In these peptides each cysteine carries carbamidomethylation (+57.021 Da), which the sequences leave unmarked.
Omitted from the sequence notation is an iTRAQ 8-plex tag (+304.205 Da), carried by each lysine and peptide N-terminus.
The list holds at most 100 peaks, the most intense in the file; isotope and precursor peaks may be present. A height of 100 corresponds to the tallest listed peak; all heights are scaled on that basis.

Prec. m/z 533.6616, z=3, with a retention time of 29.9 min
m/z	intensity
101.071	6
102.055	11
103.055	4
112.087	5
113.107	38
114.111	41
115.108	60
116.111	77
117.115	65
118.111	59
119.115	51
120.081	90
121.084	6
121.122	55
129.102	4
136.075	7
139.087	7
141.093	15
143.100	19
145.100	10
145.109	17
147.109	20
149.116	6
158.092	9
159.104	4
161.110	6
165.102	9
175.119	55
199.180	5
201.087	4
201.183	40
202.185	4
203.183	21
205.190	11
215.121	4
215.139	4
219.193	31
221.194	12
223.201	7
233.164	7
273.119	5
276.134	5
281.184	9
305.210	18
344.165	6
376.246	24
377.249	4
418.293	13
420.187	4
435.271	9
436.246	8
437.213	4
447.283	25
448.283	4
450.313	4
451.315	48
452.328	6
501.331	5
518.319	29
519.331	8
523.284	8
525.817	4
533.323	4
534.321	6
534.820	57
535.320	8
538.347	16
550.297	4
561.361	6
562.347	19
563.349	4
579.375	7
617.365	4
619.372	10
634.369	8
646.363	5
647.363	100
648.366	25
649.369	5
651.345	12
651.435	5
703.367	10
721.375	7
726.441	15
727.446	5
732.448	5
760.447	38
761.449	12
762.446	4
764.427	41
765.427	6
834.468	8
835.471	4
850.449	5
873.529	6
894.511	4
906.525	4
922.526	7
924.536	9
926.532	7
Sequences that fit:
* AAAEIIFQK (very high, 99%)
Modifications: only the fixed ones
Molecular formula: C60[13C]14H123N17[15N]2O19
Error: -1.5 ppm
Share of listed intensity explained: 53%
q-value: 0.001
From protein: Phosphomethylpyrimidine kinase (MAE_26430, B0JIG7)
Protein positions: 158-166
Organism: Microcystis aeruginosa
Observed mass: 1597.963 Da
Identified fragments: y1 = 451.315 | y2 = 579.375 | y3 = 726.441 | b1 = 376.246 | b2 = 447.283 | b3 = 518.319 | b4 = 647.363 | b5 = 760.447 | b6 = 873.529 | y2-18 = 561.361 | y2-17 = 562.347 | a4 = 619.372 | a5 = 732.448 | immonium Q = 101.071 | immonium E = 102.055 | tag ion = 305.210 | tag reporter = 113.107 | tag reporter = 114.111 | tag reporter = 115.108 | tag reporter = 116.111 | tag reporter = 117.115 | tag reporter = 118.111 | tag reporter = 119.115 | tag reporter = 121.122 | b1+i = 377.249 | b2+i = 448.283 | y2-17+i = 563.349 | b4+i = 648.366 | b4+2i = 649.369 | y3+i = 727.446 | b5+i = 761.449 | b5+2i = 762.446

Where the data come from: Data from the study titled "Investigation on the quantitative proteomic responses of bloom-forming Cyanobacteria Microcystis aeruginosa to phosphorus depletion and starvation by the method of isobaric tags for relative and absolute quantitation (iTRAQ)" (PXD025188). Origin (species): Microcystis aeruginosa. The sample: strain: FACHB-905; material: cells; medium: BG-11 with varied phosphorus; time: 7 days; mixed conditions: phosphorus 5.4 mg/L (2 replicates), 0.054 mg/L (3 replicates), 0 mg/L (3 replicates); fraction: SCX fraction 6. The enzyme used for digestion was trypsin. Spectra were acquired by HCD fragmentation; the instrument was Q Exactive HF.